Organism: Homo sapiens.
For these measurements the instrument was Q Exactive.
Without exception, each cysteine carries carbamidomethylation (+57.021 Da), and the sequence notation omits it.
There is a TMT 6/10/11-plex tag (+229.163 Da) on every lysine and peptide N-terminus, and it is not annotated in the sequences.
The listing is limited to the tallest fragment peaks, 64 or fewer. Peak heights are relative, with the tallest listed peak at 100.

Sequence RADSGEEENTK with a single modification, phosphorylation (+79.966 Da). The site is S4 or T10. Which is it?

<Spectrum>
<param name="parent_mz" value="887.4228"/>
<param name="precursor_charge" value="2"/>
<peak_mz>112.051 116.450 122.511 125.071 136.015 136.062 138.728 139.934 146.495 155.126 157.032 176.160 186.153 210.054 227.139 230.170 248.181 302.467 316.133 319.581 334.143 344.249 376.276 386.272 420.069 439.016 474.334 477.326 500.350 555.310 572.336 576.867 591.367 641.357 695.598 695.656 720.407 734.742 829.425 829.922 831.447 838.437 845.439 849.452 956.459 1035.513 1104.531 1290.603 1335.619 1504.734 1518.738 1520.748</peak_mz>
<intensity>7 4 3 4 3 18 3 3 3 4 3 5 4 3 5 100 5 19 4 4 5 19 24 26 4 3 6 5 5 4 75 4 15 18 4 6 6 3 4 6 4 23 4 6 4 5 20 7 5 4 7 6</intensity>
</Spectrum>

y3+ at 591.367, y4+ at 720.407 and y5+ at 849.452: consistent with S4, not with T10. The site of modification is S4; the peptide is RADS(+79.97)GEEENTK.

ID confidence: high
What each peak is: whole tag = 230.170, b3+ = 572.336, b1+ = 386.272, y1+ = 376.276, parent-H3PO4++ = 838.437, y8-H3PO4+ = 1104.531, b4-H3PO4+ = 641.357, y3+ = 591.367, y10-H3PO4+ = 1290.603, y5+ = 849.452, y4+ = 720.407, y2+ = 477.326, y7+ = 1035.513, b3-NH3+ = 555.310, y5-H2O+ = 831.447, b7-H3PO4+ = 956.459